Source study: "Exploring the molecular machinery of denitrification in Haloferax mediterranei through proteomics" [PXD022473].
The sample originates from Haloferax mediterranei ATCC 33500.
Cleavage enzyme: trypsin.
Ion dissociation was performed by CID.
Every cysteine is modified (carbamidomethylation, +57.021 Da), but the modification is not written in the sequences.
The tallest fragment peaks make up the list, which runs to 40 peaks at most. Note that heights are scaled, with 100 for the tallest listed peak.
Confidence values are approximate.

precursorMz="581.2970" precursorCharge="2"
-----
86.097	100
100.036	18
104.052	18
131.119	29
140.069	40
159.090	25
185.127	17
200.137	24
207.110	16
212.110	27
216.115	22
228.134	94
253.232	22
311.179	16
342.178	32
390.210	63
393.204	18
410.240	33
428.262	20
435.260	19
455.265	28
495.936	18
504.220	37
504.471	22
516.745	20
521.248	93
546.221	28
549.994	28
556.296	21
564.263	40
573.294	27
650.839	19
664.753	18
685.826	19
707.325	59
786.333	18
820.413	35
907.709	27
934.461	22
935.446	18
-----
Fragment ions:
mz,ion
86.10,immonium L/I
104.05,immonium M
159.09,immonium W
200.14,a2
228.13,b2
342.18,b3
390.21,y3
455.27,b4
504.22,y4-NH3
521.25,y4
707.33,y5
820.41,y6
934.46,y7
Peptide candidates: {"LNNLWMNTR": "99%"}
PTMs: none
Molecular formula: C50H80N16O14S
Error: +2.9 ppm
Intensity explained: 51%
Bonds covered: 5 of 8
From protein: Arylsulfatase (aslA, I3R4Y1)
Taxon: Haloferax mediterranei
Precursor neutral mass: 1160.579 Da
Residues whose order the peaks leave open: L1-N2, N7-R9